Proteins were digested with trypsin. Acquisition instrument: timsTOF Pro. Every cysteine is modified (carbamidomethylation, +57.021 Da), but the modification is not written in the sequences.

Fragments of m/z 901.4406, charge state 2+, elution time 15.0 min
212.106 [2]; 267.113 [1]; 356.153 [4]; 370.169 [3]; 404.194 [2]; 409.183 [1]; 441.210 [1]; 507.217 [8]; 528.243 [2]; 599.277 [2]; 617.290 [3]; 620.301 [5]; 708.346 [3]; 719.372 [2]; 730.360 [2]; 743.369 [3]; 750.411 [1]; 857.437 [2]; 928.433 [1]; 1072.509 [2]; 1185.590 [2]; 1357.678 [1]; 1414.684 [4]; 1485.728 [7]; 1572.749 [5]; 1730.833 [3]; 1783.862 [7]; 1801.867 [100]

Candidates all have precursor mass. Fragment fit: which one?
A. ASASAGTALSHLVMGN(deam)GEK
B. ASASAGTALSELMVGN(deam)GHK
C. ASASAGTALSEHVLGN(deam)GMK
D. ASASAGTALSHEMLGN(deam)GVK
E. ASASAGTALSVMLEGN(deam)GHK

C (ASASAGTALSEHVLGN(deam)GMK). Compare the matched b and y ions: 10 for A, 10 for B, 13 for C, 11 for D and 10 for E.

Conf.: 90%
Labelled peaks:
b3-H2O	212.106
b5-H2O	370.169
y5	507.217
b7-H2O	528.243
b8-H2O	599.277
b8	617.290
y6	620.301
y7	719.372
b9	730.360
y15++	743.369
b11-H2O	928.433
y10	1072.509
y11	1185.590
y13	1357.678
y14	1414.684
y15	1485.728
y16	1572.749
y18	1730.833
precursor	1801.867